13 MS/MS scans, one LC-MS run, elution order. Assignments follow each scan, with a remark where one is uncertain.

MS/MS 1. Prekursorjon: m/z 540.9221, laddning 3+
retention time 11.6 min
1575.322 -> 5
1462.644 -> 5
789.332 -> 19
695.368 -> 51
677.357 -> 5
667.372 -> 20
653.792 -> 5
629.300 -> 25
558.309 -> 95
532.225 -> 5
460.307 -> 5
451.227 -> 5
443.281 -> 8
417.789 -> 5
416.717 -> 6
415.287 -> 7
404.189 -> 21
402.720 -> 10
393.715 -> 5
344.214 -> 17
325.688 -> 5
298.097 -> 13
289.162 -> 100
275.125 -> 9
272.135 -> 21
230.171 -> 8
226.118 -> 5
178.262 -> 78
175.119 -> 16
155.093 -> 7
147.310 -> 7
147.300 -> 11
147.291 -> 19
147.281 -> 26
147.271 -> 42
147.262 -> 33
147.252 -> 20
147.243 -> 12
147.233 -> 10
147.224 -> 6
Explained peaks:
175.119,y1
289.162,y2
404.189,y3
629.300,y5
789.332,y6
532.225,y8^2
344.214,b1
443.281,b2
558.309,b3
695.368,b4
416.717,b5^2
272.135,y2-17
677.357,b4-18
415.287,a2
667.372,a4
226.118,internal PQ
275.125,internal HH
298.097,internal HC(+57.02)
230.171,whole tag
Peptide matches:
1. (+229.16)-NVDHHC(+57.02)PQN(+0.98)NR (confidence 99%)
Error: +1.2 ppm
Measured neutral mass: 1619.744 Da

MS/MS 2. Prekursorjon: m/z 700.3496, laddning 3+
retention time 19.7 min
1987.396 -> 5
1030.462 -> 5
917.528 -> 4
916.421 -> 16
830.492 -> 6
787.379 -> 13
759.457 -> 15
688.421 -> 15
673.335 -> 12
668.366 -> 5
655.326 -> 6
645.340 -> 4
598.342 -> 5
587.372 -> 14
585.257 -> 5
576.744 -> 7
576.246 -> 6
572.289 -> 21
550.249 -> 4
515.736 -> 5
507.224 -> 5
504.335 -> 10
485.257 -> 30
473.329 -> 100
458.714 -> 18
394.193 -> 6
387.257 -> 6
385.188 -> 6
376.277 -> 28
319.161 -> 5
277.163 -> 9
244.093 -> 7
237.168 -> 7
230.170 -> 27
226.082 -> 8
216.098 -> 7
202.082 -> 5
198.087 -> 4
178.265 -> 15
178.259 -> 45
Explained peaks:
376.277,y1
473.329,y2
237.168,y2^2
587.372,y3
688.421,y4
759.457,y5
830.492,y6
917.528,y7
485.257,b3-64
572.289,b4-64
673.335,b5-64
787.379,b6-64
916.421,b7-64
1030.462,b8-64
230.170,whole tag
Peptide matches:
1. (+229.16)-GM(+15.99)DSTNENSSAATNPK(+229.16) via the M+1 peak (confidence 80%)
Measured neutral mass: 2098.027 Da (M+1 peak)

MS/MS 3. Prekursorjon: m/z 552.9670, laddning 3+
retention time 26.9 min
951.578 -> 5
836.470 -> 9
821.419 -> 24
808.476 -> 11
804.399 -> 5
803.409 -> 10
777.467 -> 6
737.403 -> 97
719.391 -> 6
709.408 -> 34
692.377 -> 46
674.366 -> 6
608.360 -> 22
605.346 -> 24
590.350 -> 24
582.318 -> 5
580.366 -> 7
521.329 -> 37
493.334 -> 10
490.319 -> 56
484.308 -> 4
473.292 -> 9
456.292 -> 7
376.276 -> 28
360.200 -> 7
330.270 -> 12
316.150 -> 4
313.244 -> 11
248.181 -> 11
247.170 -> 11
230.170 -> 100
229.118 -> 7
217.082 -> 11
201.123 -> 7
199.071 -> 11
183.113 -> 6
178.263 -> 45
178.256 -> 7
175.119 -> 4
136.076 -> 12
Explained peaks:
376.276,y1
490.319,y2
605.346,y3
692.377,y4
821.419,y5
521.329,b2
608.360,b3
737.403,b4
836.470,b5
473.292,y2-17
674.366,y4-18
803.409,y5-18
804.399,y5-17
590.350,b3-18
719.391,b4-18
360.200,b4-18^2
330.270,a1
493.334,a2
580.366,a3
709.408,a4
808.476,a5
199.071,internal SE-18
201.123,internal EV-28
217.082,internal SE
229.118,internal EV
316.150,internal SEV
136.076,immonium Y
230.170,whole tag
Peptide matches:
1. K(+229.16)YSEVESDNK(+229.16) (confidence 90%)
2. (+229.16)-KYSEVESDNK(+229.16) (confidence 5%)
Error: +1.2 ppm
Protein match: Cell growth-regulating nucleolar protein (Lyar, G3GWE6)
Residues: 277-286
Measured neutral mass: 1655.879 Da

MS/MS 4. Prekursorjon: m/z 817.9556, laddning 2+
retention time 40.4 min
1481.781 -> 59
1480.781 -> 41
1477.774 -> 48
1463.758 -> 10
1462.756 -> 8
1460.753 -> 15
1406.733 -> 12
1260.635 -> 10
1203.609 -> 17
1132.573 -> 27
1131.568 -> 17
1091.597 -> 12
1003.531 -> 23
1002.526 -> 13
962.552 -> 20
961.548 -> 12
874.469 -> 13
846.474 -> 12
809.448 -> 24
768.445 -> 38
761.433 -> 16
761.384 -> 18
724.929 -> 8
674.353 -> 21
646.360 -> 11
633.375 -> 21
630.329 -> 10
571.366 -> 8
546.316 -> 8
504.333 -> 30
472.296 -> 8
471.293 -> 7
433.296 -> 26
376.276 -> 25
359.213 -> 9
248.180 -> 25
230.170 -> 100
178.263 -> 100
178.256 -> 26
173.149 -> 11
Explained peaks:
376.276,y1
433.296,y2
504.333,y3
633.375,y4
761.433,y5
961.548,y7
674.353,b3
761.384,b4
874.469,b5
1002.526,b6
1131.568,b7
646.360,a3
846.474,a5
230.170,whole tag
Peptide matches:
1. (+229.16)-SK(+100.02)ESLQEAGK(+229.16) (confidence 90%)
Error: +2.3 ppm
Protein match: Monocarboxylate transporter 1 (Slc16a1, G3IDS7)
Residues: 210-219
Measured neutral mass: 1633.897 Da

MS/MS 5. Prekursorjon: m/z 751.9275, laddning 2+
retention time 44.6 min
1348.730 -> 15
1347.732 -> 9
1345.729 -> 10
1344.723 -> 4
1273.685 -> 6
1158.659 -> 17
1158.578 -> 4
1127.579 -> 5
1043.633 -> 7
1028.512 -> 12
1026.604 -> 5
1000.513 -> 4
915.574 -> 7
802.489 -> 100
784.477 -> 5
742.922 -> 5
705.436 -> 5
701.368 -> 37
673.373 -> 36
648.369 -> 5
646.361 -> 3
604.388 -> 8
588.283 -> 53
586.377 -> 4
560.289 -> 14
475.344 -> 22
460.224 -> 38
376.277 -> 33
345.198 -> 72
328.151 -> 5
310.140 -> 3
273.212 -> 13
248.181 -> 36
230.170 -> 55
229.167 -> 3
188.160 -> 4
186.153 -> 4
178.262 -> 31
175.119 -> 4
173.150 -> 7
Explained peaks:
376.277,y1
475.344,y2
604.388,y3
705.436,y4
802.489,y5
915.574,y6
1043.633,y7
1158.659,y8
345.198,b1
460.224,b2
588.283,b3
701.368,b4
1028.512,b7
1127.579,b8
586.377,y3-18
784.477,y5-18
1026.604,y7-17
560.289,a3
673.373,a4
1000.513,a7
742.922,p-18^2
310.140,internal PTE-18
328.151,internal PTE
230.170,whole tag
Peptide matches:
1. (+229.16)-N(+0.98)DQIPTEVK(+229.16) (confidence 99%)
Error: +0.7 ppm
Protein match: FUN14 domain-containing protein 2 (Fundc2, A0A061HYK1)
Residues: 172-180
Measured neutral mass: 1501.840 Da

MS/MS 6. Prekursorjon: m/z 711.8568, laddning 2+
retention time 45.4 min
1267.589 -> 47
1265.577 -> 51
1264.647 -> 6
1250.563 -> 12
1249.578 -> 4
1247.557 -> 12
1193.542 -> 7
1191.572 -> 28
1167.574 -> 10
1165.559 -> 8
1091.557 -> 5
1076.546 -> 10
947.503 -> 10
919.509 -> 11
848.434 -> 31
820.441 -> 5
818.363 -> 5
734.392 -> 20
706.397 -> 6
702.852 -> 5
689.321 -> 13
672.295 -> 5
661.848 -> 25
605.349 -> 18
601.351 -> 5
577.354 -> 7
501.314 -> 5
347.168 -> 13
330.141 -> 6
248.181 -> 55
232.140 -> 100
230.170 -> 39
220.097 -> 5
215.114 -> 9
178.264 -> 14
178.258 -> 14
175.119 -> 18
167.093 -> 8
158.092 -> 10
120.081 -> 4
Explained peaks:
175.119,y1
232.140,y2
347.168,y3
689.321,y6
818.363,y7
605.349,b2
734.392,b3
848.434,b4
947.503,b5
1076.546,b6
1191.572,b7
158.092,y1-17
215.114,y2-17
330.141,y3-17
672.295,y6-17
577.354,a2
706.397,a3
820.441,a4
919.509,a5
702.852,p-18^2
120.081,immonium F
230.170,whole tag
Peptide matches:
1. (+229.16)-FK(+100.02)ENVEDGR (confidence 90%)
Error: +0.1 ppm
Protein match: Flavin-containing monooxygenase (Fmo2, A0A9J7H1M8)
Residues: 43-51
Measured neutral mass: 1421.699 Da

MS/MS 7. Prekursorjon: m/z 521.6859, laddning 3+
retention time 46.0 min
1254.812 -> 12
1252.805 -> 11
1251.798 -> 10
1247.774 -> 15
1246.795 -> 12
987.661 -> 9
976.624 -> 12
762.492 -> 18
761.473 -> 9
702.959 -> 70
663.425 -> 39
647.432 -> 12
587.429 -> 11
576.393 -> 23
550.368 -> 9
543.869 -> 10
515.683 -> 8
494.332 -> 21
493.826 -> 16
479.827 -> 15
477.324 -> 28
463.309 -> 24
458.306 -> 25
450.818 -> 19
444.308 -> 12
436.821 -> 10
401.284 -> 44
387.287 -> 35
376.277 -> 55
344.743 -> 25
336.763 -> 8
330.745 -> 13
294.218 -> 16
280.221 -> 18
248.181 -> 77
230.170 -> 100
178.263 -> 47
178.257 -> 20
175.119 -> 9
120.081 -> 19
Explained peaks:
376.277,y1
477.324,y2
576.393,y3
663.425,y4
762.492,y5
976.624,y7
587.429,b1
294.218,b1^2
344.743,b2^2
401.284,b3^2
450.818,b4^2
987.661,b5
494.332,b5^2
543.869,b6^2
515.683,p-18^3
230.170,whole tag
Peptide matches:
1. (+229.16)-K(+229.16)TLVSVTK(+229.16) (confidence 99%)
Error: -1.1 ppm
Measured neutral mass: 1562.036 Da

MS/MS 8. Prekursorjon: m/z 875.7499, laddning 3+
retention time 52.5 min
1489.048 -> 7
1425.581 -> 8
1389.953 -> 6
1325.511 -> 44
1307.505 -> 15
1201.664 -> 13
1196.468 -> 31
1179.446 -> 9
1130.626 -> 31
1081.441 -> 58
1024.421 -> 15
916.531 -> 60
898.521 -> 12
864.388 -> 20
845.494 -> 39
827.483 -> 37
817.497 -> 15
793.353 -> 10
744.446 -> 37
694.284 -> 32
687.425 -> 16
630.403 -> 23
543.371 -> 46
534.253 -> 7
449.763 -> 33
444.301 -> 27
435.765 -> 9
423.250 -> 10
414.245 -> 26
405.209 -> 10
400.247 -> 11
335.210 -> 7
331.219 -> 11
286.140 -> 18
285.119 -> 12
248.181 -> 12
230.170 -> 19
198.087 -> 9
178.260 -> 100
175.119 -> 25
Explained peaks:
175.119,y1
405.209,y3
534.253,y4
694.284,y5
793.353,y6
864.388,y7
1024.421,y8
1081.441,y9
1196.468,y10
1325.511,y11
331.219,b1
444.301,b2
543.371,b3
630.403,b4
687.425,b5
744.446,b6
845.494,b7
916.531,b8
1130.626,b10
1201.664,b11
1179.446,y10-17
1307.505,y11-18
827.483,b7-18
898.521,b8-18
817.497,a7
286.140,internal AVD
230.170,whole tag
Peptide matches:
1. (+229.16)-TLVSGGTAVDAVEN(+0.98)GC(+57.02)AVC(+57.02)ETER (confidence 90%)
Error: +0.7 ppm
Protein match: N(4)-(Beta-N-acetylglucosaminyl)-L-asparaginase (Aga, G3HGM6)
Residues: 47-69
Measured neutral mass: 2624.228 Da

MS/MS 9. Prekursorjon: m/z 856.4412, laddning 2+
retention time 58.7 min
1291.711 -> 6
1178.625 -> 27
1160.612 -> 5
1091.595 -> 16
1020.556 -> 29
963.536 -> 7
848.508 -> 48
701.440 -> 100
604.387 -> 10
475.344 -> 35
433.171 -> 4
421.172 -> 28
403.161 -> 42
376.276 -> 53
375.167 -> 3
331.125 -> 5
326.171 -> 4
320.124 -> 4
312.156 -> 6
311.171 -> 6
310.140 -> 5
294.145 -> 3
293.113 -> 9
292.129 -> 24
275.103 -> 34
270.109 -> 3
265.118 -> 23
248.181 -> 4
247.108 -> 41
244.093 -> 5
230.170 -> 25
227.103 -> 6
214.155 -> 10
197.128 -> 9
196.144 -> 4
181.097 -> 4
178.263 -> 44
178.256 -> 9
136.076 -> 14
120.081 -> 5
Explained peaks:
376.276,y1
475.344,y2
604.387,y3
701.440,y4
848.508,y5
963.536,y6
1020.556,y7
1091.595,y8
1178.625,y9
1291.711,y10
293.113,b2
421.172,b3
1160.612,y9-18
275.103,b2-18
403.161,b3-18
265.118,a2
227.103,internal PE
244.093,internal AGD
292.129,internal YQ
320.124,internal GDF
326.171,internal PEV
331.125,internal SAGD
120.081,immonium F
136.076,immonium Y
230.170,whole tag
Peptide matches:
1. EYQISAGDFPEVK(+229.16) (confidence 99%)
Error: +0.6 ppm
Measured neutral mass: 1710.868 Da

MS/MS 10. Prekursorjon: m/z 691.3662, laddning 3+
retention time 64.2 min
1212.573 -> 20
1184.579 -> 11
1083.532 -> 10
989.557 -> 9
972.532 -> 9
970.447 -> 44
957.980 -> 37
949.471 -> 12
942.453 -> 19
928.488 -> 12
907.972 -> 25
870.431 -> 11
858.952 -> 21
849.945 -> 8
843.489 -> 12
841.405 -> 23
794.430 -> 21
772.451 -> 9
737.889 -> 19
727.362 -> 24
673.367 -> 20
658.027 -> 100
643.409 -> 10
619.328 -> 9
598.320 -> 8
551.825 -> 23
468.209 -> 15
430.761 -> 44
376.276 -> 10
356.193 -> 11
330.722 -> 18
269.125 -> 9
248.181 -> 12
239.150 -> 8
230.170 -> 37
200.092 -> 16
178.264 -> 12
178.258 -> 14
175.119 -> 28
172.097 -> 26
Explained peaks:
376.276,y1
330.722,y3^2
430.761,y5^2
989.557,y6
673.367,b4
1083.532,b8
1212.573,b9
643.409,y3-17
772.451,y4-17
843.489,y5-17
972.532,y6-17
230.170,whole tag
Peptide matches:
1. (+229.16)-VTQDHAAMEAERQK(+229.16) (confidence 40%)
Measured neutral mass: 2071.077 Da

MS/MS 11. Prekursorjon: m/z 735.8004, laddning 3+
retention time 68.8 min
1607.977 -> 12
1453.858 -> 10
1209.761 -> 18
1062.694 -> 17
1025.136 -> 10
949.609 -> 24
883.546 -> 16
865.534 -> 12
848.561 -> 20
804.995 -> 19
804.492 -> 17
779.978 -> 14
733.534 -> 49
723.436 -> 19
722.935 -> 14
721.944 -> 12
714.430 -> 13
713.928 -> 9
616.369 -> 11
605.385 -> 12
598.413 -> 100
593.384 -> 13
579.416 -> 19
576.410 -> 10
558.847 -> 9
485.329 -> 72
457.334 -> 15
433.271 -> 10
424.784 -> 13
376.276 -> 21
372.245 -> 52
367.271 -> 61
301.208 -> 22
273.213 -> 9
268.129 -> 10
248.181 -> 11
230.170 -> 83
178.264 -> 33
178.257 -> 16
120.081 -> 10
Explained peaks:
376.276,y1
733.534,y2
367.271,y2^2
848.561,y3
424.784,y3^2
949.609,y4
1062.694,y5
1209.761,y6
605.385,y6^2
1607.977,y10
804.492,y10^2
301.208,b1
372.245,b2
485.329,b3
598.413,b4
883.546,b7
865.534,b7-18
273.213,a1
457.334,a3
120.081,immonium F
230.170,whole tag
804.995,y10^2 13C
Peptide matches:
1. (+229.16)-AAILPTSIFLTN(+0.98)K(+229.16)K(+229.16) (confidence 99%)
Error: +1.9 ppm
Measured neutral mass: 2204.379 Da

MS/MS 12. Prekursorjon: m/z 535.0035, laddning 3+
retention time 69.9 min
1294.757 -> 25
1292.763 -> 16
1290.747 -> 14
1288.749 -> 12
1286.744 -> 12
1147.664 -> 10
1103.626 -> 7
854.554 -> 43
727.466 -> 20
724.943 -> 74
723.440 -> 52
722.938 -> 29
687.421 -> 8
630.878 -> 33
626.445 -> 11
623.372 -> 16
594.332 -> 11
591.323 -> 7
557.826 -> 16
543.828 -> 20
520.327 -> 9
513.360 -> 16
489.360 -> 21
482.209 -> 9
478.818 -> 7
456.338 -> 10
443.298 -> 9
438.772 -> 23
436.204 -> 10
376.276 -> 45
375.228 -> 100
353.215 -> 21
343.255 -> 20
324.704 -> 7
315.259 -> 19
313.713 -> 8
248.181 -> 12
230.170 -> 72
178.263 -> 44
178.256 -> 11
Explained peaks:
376.276,y1
489.360,y2
313.713,y3^2
727.466,y4
1147.664,y8
630.878,y9^2
343.255,b1
456.338,b2
513.360,b3
626.445,b4
557.826,b8^2
315.259,a1
230.170,whole tag
Peptide matches:
1. (+229.16)-ILGLLDTHLK(+229.16), carrying a sodium ion in place of a proton (+21.982 Da) at an undetermined site (confidence 90%)
Measured neutral mass: 1601.989 Da

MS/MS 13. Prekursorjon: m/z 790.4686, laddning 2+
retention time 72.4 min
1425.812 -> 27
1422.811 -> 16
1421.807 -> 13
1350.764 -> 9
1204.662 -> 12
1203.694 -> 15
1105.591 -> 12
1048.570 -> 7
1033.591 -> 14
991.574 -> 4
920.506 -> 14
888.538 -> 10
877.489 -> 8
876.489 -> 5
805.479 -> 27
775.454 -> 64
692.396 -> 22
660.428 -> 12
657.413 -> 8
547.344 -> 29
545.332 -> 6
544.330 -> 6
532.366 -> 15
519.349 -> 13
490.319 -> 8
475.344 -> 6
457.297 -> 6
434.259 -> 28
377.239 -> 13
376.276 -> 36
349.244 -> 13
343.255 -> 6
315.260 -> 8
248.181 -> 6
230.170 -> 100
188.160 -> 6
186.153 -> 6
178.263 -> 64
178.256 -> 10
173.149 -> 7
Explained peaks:
376.276,y1
475.344,y2
532.366,y3
692.396,y4
805.479,y5
920.506,y6
1033.591,y7
1203.694,y9
377.239,b1
434.259,b2
547.344,b3
660.428,b4
775.454,b5
888.538,b6
1048.570,b7
1105.591,b8
1204.662,b9
349.244,a1
519.349,a3
230.170,whole tag
Peptide matches:
1. (+229.16)-FGLLDIC(+57.02)GVK(+229.16) (confidence 99%)
Error: +1.1 ppm
Measured neutral mass: 1578.923 Da

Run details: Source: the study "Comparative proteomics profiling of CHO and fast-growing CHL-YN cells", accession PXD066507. The origin of the sample is Cricetulus griseus. Recorded for this sample: tmt channels: CHO-K1-IgG cells, CHL-YN-IgG cells, lung tissue (triplicates); fraction: 23. Enzyme: trypsin. Fragment spectra were generated by HCD and measured on Orbitrap Fusion Lumos.